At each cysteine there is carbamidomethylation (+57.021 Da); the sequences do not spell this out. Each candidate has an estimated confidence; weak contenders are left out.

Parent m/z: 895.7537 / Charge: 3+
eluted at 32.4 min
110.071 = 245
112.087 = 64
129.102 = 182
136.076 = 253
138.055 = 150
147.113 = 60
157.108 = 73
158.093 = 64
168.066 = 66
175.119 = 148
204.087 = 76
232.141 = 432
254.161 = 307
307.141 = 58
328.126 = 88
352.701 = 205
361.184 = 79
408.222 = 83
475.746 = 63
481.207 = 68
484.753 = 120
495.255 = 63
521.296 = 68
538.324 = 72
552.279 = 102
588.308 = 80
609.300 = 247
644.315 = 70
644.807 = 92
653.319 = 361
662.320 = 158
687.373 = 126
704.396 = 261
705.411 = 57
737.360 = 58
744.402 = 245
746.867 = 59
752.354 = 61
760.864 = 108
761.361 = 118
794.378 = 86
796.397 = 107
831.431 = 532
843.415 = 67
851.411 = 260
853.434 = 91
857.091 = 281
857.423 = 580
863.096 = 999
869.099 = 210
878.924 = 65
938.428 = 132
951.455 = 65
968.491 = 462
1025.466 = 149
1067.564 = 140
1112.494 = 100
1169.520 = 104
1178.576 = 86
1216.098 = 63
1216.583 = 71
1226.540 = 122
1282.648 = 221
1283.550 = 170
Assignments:
y1: 175.119
y2: 232.141
y3: 361.184
y5: 588.308
y6: 687.373
y7: 744.402
y8: 831.431
y9: 968.491
y9++: 484.753
y10: 1067.564
y12: 1282.648
b2: 254.161
b4: 538.324
y1-H2O: 157.108
y1-NH3: 158.093
y9-NH3: 951.455
y9-H2O++: 475.746
y11-NH3: 1178.576
y23-H3PO4++: 1216.098
b4-NH3: 521.296
b6-H3PO4: 704.396
b6-H3PO4++: 352.701
b12-H3PO4++: 653.319
b14-H3PO4++: 760.864
b16-H3PO4++: 878.924
prec-H3PO4+++: 863.096
H immonium: 110.071
R-NH3 immonium: 112.087
b14-H3PO4++ isotope: 761.361
Candidate: RPRQPS(ph)PSQSSDSQVHSGVQVEGR
Est. probability: 0.95
Mods: phosphorylation on S6
Formula: C105H174N39O42P
Matched intensity: 56%
Bond coverage: 12 of 23
Order not shown by the fragments: R1-P2, R3-Q4, P5-D12, S13-Q14, Q20-V21

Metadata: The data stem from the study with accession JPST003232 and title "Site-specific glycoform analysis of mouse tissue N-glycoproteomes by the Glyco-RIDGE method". Species of origin: Mus musculus. Conditions of this sample: material: stomach. For digestion, trypsin was used. The mass spectrometer was LTQ Orbitrap Velos.